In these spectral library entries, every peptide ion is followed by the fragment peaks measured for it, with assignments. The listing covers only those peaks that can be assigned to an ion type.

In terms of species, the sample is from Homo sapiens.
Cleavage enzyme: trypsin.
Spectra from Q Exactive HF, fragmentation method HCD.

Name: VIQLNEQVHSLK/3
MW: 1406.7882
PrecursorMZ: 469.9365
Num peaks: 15
101.071 31 Imm-Q
110.072 30 Imm-H
129.102 36 y(1)-H2O
130.086 32 y(1)-NH3
147.113 58 y(1)
185.165 100 a(2)
213.160 20 b(2)
260.197 30 y(2)
347.228 31 y(3)
356.193 14 internal-QLN
484.288 25 y(4)
534.301 21 y(9)²⁺
583.359 15 y(5)
589.321 15 y(10)-H2O²⁺
954.499 25 y(8)
Estimated confidence: 99%

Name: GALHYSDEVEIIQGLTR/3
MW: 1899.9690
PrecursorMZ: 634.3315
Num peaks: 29
101.071 9 a(2)
102.056 36 Imm-E
110.072 26 Imm-H
158.093 7 y(1)-NH3
175.119 31 y(1)
215.139 9 internal-LT
229.118 17 internal-EV
243.134 5 internal-EI
259.140 8 y(2)-NH3
276.167 6 y(2)
278.664 5 y(5)-H2O²⁺
351.215 5 a(4)
379.207 14 b(4)
429.247 5 y(4)-NH3
446.272 84 y(4)
514.277 6 a(5)
542.273 18 b(5)
556.322 7 y(5)-H2O
557.307 23 y(5)-NH3
574.332 100 y(5)
687.414 79 y(6)
726.327 7 b(7)-H2O
744.331 8 b(7)
800.499 32 y(7)
873.373 53 b(8)
929.542 24 y(8)
972.438 27 b(9)
1101.485 59 b(10)
1214.570 7 b(11)
Estimated confidence: 99%

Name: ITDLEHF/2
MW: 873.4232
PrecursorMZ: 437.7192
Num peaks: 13
110.072 78 Imm-H
120.081 100 Imm-F
187.144 31 a(2)
215.139 13 b(2)
243.134 8 internal-LE
249.098 11 internal-EH-H2O
267.109 13 internal-EH
285.134 12 y(2)-H2O
303.145 63 y(2)
432.187 11 y(3)
545.273 7 y(4)
660.299 9 y(5)
761.348 26 y(6)
Estimated confidence: 99%

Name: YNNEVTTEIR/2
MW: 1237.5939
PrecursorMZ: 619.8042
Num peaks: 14
136.076 100 Imm-Y
175.119 30 y(1)
226.082 5 internal-NE-H2O
244.094 7 internal-NE
261.087 13 b(2)-NH3
278.113 31 b(2)
288.203 29 y(2)
375.130 5 b(3)-NH3
392.156 4 b(3)
518.295 11 y(4)
718.409 34 y(6)
847.452 15 y(7)
961.497 31 y(8)
1075.536 5 y(9)
Estimated confidence: 99%

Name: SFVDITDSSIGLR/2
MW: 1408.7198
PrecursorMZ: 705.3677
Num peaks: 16
120.081 26 Imm-F
175.119 10 y(1)
201.123 12 internal-SI
207.113 100 a(2)
215.103 6 internal-VD
229.118 15 internal-DI
235.108 65 b(2)
334.176 9 b(3)
345.225 8 y(3)
449.203 15 b(4)
632.373 33 y(6)
747.400 21 y(7)
848.448 52 y(8)
961.534 20 y(9)
1076.560 42 y(10)
1175.628 16 y(11)
Estimated confidence: 99%